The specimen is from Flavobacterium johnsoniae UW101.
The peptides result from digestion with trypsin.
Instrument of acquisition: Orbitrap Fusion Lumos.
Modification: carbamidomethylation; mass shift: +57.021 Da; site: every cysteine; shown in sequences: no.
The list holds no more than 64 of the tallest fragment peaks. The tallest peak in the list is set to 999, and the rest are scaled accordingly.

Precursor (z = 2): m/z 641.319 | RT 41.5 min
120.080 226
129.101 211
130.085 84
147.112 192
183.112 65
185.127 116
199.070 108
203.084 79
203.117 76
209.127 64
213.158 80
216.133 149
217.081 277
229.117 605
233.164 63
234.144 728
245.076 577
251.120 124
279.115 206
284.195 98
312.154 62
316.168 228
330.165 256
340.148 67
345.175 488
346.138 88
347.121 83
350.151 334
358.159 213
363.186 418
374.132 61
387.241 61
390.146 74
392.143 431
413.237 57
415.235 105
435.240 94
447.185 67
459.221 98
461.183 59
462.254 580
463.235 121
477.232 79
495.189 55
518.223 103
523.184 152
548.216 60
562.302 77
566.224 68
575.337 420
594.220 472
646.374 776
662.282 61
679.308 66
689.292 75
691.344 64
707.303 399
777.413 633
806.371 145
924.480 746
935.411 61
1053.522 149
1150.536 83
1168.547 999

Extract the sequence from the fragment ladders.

The precursor, m/z 641.319 with charge state 2+, has neutral mass 1280.623 Da.

Reading the y ions from the C-terminus, with water plus a proton (19.018) as the start:
y1 147.112: +128.094 = K
y2 234.144: +87.032 = S
y3 363.186: +129.042 = E
y4 462.254: +99.068 = V
y5 575.337: +113.083 = L/I
y6 646.374: +71.037 = A
y7 777.413: +131.039 = M
y8 924.480: +147.067 = F
y9 1053.522: +129.042 = E
y10 1168.547: +115.025 = maybe D
End of the y ladder to MH+: 113.08 = L/I

b ions, from the N-terminus, starting at a proton (1.007):
b2 229.117: +228.110 = tentatively D + L/I, or E + V, or M + P, order unknown
b3 358.159: +129.042 = E
b? 707.303: +349.144 = tentatively W + Y, order unknown

These singly charged ions give only part of the sequence: L[115.025]EFMALVESK. Each L may be isoleucine.

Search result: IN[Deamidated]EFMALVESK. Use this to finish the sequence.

115.025 Da is N[Deamidated], whose residues add up to 115.027.
Calculated mass 1280.632 Da; observed 1280.623 Da.

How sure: 99%
Peak assignments:
147.11 y1 +K
234.14 y2 +S
363.19 y3 +E
462.25 y4 +V
575.34 y5 +L
646.37 y6 +A
777.41 y7 +M
924.48 y8 +F
1053.52 y9 +E
1168.55 y10 +N[Deamidated]
229.12 b2 +IN[Deamidated]
358.16 b3 +E
707.30 b6 +FMA
129.10 y1-H2O
130.09 y1-NH3
216.13 y2-H2O
345.18 y3-H2O
1150.54 y10-H2O
340.15 b3-H2O
689.29 b6-H2O
330.17 a3
679.31 a6
185.13 AL internal
199.07 ES-H2O internal
203.08 MA internal
213.16 LV internal
217.08 ES internal
245.08 N[Deamidated]E internal
251.12 FM-CO internal
279.12 FM internal
284.20 ALV internal
316.17 MAL internal
350.15 FMA internal
374.13 N[Deamidated]EF-H2O internal
392.14 N[Deamidated]EF internal
413.24 ALVE internal
415.24 MALV internal
463.24 FMAL internal
523.18 N[Deamidated]EFM internal
120.08 immonium F